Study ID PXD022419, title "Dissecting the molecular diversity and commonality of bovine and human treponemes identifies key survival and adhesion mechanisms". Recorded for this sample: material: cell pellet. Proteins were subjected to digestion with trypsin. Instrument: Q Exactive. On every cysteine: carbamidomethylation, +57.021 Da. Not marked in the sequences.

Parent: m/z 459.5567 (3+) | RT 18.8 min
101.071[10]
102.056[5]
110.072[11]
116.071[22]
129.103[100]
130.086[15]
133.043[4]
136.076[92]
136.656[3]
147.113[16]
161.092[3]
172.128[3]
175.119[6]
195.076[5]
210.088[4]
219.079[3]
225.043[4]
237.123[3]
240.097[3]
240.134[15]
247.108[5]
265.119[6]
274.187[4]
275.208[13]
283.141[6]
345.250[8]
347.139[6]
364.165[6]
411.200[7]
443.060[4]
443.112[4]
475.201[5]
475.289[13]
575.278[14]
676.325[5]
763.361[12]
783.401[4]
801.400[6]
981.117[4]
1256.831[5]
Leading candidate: M[Oxidation]AQQYTYAEKK [0.99]
Chemical formula: C60H93N15O20S; Monoisotopic mass: 1375.6442 Da; Matched intensity: 63%; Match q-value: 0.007; Source protein: Histidine--tRNA ligase (hisS, A0AAE6M688); Position in protein: 385-395; Residues the ladder does not order: M1-A2, Y5-Y7, A8-E9
Annotation:
| m/z | ion |
|---|---|
| 101.071 | imm Q |
| 102.056 | imm E |
| 129.103 | y1-H2O |
| 130.086 | y1-NH3 |
| 136.076 | imm Y |
| 147.113 | y1 |
| 219.079 | b2 |
| 275.208 | y2 |
| 283.141 | b3-CH4SO |
| 347.139 | b3 |
| 411.200 | b4-CH4SO |
| 475.201 | b4 |
| 475.289 | y4 |